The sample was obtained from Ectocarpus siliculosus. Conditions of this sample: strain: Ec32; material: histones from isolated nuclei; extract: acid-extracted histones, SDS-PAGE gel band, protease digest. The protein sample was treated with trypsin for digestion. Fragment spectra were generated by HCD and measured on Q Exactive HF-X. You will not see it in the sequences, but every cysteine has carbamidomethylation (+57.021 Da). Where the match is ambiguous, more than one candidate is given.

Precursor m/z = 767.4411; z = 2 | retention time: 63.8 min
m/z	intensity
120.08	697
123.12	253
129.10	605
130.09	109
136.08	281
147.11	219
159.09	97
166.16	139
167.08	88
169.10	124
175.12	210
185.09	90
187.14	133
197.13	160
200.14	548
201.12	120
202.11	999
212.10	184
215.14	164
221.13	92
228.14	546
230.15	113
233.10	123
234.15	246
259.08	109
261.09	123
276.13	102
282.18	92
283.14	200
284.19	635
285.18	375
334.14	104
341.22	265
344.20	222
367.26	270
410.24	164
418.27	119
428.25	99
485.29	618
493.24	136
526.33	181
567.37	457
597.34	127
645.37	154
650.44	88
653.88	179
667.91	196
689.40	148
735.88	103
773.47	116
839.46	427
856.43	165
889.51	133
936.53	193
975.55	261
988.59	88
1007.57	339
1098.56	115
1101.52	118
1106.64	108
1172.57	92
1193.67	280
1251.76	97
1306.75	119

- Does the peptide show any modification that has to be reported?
  The answer is no.

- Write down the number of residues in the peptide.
  14 amino acid residues.

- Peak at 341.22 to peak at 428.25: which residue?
  Spacing 87.03 -> serine (S), residue mass 87.03.

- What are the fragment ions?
  136.08 = Imm-Y, 175.12 = y1, 200.14 = a2, 228.14 = b2, 341.22 = b3, 410.24 = b4-H2O, 428.25 = b4, 597.34 = y11 2+, 645.37 = y6, 653.88 = y12 2+, 773.47 = y7, 889.51 = b8, 936.53 = y8, 1007.57 = y9, 1106.64 = y10, 1193.67 = y11, 1306.75 = y12

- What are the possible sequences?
  NLLSVAYKNVIGSR
Reliability: near certain

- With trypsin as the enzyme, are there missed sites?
  After K8; 1 in total.

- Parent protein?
  14-3-3-like protein (1433:1, D7FN58), residues 43 to 56; number of other genes with the same peptide: 1.